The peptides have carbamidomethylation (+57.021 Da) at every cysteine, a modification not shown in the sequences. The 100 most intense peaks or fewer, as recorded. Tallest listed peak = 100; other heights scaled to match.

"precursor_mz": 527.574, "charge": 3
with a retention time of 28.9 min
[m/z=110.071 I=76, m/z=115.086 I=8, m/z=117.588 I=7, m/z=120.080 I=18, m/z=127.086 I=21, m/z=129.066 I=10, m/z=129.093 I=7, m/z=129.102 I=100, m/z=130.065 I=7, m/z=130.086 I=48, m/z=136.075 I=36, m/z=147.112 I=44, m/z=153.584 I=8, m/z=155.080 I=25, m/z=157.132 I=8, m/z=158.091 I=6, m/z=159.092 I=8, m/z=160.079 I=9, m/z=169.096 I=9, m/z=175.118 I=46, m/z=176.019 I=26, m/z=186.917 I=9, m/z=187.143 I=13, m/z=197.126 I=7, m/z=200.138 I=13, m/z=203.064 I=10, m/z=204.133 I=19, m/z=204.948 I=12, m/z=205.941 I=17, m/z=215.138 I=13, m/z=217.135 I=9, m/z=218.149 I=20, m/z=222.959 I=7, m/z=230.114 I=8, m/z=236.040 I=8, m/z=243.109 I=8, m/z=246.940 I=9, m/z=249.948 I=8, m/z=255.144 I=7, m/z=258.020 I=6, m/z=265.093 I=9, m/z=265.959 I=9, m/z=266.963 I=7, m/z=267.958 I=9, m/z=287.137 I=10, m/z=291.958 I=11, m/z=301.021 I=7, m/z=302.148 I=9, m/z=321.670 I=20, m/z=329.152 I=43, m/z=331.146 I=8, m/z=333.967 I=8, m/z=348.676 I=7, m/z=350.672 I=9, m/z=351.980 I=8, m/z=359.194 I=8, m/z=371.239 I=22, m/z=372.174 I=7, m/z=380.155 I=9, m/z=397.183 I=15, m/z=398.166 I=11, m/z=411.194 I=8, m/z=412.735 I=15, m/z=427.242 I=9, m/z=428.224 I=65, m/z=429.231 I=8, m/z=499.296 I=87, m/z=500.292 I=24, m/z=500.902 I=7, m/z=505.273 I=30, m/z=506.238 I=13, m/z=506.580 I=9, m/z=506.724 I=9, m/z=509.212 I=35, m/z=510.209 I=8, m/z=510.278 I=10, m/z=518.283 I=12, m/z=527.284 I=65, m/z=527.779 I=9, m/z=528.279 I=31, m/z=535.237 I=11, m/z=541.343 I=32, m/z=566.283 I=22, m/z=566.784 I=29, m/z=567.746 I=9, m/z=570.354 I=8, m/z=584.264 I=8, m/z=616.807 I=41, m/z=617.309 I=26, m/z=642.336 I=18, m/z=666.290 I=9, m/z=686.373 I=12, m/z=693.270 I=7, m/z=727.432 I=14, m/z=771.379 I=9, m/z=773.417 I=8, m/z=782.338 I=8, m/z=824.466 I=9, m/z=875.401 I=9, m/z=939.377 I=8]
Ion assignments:
147.11 → y(1)
204.13 → y(2)
505.27 → y(5)
642.34 → y(6)
321.67 → y(6)++
771.38 → y(7)
939.38 → b(7)
129.10 → y(1)-H2O
130.09 → y(1)-NH3
693.27 → b(5)-H2O
506.24 → precursor-CH4SO+++
302.15 → internal GPF
110.07 → immonium H
120.08 → immonium F
136.08 → immonium Y
Call: EYRDM(ox)VEHGPFGK
Assignment confidence: 90%
Next best: nothing close
Modified residues: oxidation on M5; Chemical formula: C69H101N19O22S; Intensity explained: 26%; Backbone bonds with an ion: 5 of 12; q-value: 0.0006; Taxon: Nitrospira moscoviensis; Observed mass: 1579.700 Da; Order taken from the database: E1-V6, G9-F11

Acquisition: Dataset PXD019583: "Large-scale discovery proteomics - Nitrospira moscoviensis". The biological material was derived from Nitrospira moscoviensis. Recorded for this sample: run type: fraction series; strain: M-1; genome: NZ_CP011801.1; material: cells; medium: NOB mineral salts medium with nitrite; setting: membrane bioreactor, steady state; extract: soluble protein fraction, high pH reversed-phase fractionated; fraction: high pH fraction 3. The proteins were cleaved with trypsin. Acquisition instrument: Q Exactive.